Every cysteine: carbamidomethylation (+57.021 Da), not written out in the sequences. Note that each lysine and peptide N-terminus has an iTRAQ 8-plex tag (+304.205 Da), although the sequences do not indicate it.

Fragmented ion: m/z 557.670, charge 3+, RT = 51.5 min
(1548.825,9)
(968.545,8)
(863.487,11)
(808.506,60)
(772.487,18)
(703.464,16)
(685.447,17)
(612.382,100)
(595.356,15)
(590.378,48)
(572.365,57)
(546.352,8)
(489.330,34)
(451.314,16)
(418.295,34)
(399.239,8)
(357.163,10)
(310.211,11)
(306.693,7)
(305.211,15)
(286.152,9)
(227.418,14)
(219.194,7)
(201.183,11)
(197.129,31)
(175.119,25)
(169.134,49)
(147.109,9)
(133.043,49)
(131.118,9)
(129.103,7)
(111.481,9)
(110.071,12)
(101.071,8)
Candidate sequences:
1) LATLCPVPVLQR - secure, 99%
Chemical formula: C68[13C]7H131N20[15N]O19S
Bonds covered: 7 of 11
Order not fixed by the main ion series: P6-V7, P8-Q11
Ion assignments: 175.119 [y1], 612.382 [y5], 306.693 [y5^2], 808.506 [y7], 968.545 [y8], 418.295 [b1], 489.330 [b2], 590.378 [b3], 703.464 [b4], 863.487 [b5], 286.152 [y2-NH3], 399.239 [y3-NH3], 595.356 [y5-NH3], 572.365 [b3-H2O], 685.447 [b4-H2O], 169.134 [internal-PV-CO], 197.129 [internal-PV], 310.211 [internal-PVL], 101.071 [imm Q], 133.043 [imm C(cam)], 305.211 [intact tag]

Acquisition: Sample species: Capra hircus. Recorded for this sample: strain: Anhui white goat; material: ovary; itraq mix: prepubertal and pubertal ovaries. The protein sample was treated with trypsin for digestion. These spectra were measured on Q Exactive HF.